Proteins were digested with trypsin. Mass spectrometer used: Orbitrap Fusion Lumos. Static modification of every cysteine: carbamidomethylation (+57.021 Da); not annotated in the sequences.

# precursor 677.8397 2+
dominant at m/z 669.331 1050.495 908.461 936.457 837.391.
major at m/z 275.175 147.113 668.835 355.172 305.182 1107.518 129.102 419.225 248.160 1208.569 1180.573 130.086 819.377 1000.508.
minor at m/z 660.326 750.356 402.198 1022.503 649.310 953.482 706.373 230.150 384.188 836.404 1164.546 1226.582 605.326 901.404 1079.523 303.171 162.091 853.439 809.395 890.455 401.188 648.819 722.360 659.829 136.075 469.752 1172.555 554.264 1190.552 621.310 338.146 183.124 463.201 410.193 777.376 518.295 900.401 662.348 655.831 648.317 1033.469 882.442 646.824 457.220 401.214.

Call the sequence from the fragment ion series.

Taking the precursor at m/z 677.8397 with its charge of 2+, we get a neutral mass of 1353.665 Da.

y ions in order from the C-terminus, measured from water plus a proton (19.018):
y1 147.113: +128.095 = K
y2 248.160: +101.047 = T
y3 305.182: +57.022 = G
y4 419.225: +114.043 = N
y5 518.295: +99.070 = V
y6 605.326: +87.031 = S
y7 706.373: +101.047 = T
y8 853.439: +147.066 = F
y9 1000.508: +147.069 = F
y11 1172.555: +172.047 = a gap that may be D + G (this step gives no order)
Remainder from the last y ion to MH+: 182.12 = R with the terminal +26.02

The b ions, taken from the N-terminus, build up from a proton (1.007):
b1 183.124: +182.117 = R with the terminal +26.02
b3 355.172: +172.048 = a gap that may be D + G (this step gives no order)
b5 649.310: +294.138 = a gap consistent with F + F
b6 750.356: +101.046 = T
b7 837.391: +87.035 = S
b8 936.457: +99.066 = V
b9 1050.495: +114.038 = N
b10 1107.518: +57.023 = G
b11 1208.569: +101.051 = T
Going from the last b ion to the whole peptide (MH+ minus water): 128.09 = K

So far the sequence reads [Delta:H(2)C(2)]-R<172.048>FFTSVNGTK, with masses in place of the unread parts.

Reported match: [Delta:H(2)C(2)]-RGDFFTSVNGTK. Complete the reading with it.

GD weighs 172.048, for the gap of 172.048.
Whole peptide: calculated 1353.668 Da, measured 1353.665.

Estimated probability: 90%
Fragment annotation: prec-17^2 at 669.331, b9 at 1050.495, a8 at 908.461, b8 at 936.457, b7 at 837.391, y1 at 147.113, prec-18^2 at 668.835, b3 at 355.172, y3 at 305.182, b10 at 1107.518, y1-18 at 129.102, y4 at 419.225, y2 at 248.160, b11 at 1208.569, a11 at 1180.573, y1-17 at 130.086, b7-18 at 819.377, y9 at 1000.508, b6 at 750.356, y4-17 at 402.198, a9 at 1022.503, b5 at 649.310, y7 at 706.373, y2-18 at 230.150, y6 at 605.326, a10 at 1079.523, y8 at 853.439, a7 at 809.395, a6 at 722.360, y11 at 1172.555, b10^2 at 554.264, b11-18 at 1190.552, a5 at 621.310, b3-17 at 338.146, b1 at 183.124, b7-18^2 at 410.193, y5 at 518.295, b9-17 at 1033.469, y4-18 at 401.214